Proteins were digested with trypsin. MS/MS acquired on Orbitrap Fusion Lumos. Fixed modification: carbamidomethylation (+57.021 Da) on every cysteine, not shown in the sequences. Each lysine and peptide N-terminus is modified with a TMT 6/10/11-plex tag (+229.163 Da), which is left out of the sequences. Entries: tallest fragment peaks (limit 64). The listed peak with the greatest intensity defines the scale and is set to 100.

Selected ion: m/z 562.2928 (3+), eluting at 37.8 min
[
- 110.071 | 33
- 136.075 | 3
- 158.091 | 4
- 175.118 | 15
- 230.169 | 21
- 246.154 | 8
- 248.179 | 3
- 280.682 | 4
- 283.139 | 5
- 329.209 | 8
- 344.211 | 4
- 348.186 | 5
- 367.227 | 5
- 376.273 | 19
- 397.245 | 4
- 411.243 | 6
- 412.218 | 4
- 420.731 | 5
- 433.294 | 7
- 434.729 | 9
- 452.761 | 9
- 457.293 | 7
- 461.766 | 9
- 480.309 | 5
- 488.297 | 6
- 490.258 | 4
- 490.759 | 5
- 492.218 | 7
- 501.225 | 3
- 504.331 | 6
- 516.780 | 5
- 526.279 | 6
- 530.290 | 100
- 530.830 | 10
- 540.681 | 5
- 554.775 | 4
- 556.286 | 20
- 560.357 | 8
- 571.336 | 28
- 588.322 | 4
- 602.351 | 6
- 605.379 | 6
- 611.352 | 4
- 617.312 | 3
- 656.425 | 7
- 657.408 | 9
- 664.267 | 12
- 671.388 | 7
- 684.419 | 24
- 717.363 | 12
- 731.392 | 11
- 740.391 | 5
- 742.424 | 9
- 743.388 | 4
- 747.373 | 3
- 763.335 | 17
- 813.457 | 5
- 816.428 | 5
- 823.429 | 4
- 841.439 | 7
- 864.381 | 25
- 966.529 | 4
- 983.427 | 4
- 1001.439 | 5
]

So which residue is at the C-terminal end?
It is arginine (R).

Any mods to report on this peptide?
No, nothing to report.

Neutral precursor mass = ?
Evaluating 3 × (m/z − 1.00728) gives 1683.857 Da.

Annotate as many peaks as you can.
175.118  y1 +R
246.154  y2 +A
664.267  y5 +CEE
763.335  y6 +V
864.381  y7 +T
1001.439  y8 +H
501.225  y8^2
344.211  b1 +N
457.293  b2 +L
571.336  b3 +N
684.419  b4 +L
411.243  b5^2 +H
461.766  b6^2 +T
158.091  y1-17
983.427  y8-18
492.218  y8-18^2
452.761  b6-18^2
656.425  a4
556.286  parent-18^3
110.071  immonium H
230.169  cleaved tag

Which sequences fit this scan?
NLNLHTVCEEAR
Assignment confidence: 99%